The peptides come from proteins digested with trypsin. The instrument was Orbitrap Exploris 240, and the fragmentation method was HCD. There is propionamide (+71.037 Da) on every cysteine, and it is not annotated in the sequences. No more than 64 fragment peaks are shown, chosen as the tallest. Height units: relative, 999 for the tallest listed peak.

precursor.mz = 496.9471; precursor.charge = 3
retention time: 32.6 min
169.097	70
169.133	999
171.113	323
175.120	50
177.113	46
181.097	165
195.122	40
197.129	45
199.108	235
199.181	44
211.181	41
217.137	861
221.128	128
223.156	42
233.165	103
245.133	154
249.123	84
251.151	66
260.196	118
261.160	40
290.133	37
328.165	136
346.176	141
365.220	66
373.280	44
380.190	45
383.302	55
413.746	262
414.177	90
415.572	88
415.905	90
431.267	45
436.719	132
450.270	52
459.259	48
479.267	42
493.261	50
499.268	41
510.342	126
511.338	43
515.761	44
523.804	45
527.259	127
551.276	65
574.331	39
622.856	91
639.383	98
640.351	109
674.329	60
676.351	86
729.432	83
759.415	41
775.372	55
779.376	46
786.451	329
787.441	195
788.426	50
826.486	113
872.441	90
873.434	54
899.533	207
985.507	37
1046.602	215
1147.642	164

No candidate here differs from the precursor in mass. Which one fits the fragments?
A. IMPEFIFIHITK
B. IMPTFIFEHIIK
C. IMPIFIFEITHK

The answer is B, IMPTFIFEHIIK.

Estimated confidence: 99%
Annotated peaks: 260.20 y2 | 373.28 y3 | 510.34 y4 | 639.38 y5 | 786.45 y6 | 899.53 y7 | 450.27 y7²⁺ | 1046.60 y8 | 523.80 y8²⁺ | 1147.64 y9 | 574.33 y9²⁺ | 622.86 y10²⁺ | 415.57 y10³⁺ | 245.13 b2 | 217.14 a2 | 328.17 internal PTF-H2O | 346.18 internal PTF | 380.19 internal EHI | 414.18 internal FEH | 459.26 internal PTFI | 527.26 internal IFEH | 415.91 y10³⁺ M+1